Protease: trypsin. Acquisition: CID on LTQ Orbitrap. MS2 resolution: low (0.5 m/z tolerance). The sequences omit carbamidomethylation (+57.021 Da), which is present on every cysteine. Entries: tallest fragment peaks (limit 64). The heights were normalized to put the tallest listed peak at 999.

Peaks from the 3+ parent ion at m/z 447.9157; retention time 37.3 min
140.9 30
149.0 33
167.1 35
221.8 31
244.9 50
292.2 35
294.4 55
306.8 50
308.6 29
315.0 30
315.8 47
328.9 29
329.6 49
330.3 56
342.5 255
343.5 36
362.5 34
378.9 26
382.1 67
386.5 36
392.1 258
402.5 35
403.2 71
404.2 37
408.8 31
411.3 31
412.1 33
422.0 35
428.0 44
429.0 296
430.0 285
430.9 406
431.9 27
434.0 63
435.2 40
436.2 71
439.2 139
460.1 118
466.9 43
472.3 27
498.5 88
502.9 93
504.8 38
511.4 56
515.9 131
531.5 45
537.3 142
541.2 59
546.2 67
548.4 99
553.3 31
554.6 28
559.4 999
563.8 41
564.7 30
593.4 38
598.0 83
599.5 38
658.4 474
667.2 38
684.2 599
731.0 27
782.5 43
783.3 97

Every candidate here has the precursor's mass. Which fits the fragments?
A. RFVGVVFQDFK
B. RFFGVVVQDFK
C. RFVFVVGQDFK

Choose A, RFVGVVFQDFK. Matched b and y fragment ions: 15 for A, 7 for B and 7 for C.

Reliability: 99%
Labelled peaks: [(537.3, "y4"), (684.2, "y5"), (342.5, "y5++"), (783.3, "y6"), (593.4, "y10++"), (460.1, "b4"), (559.4, "b5"), (658.4, "b6"), (598.0, "b10++"), (515.9, "b9-H2O++"), (392.1, "y6++ or y3-NH3")]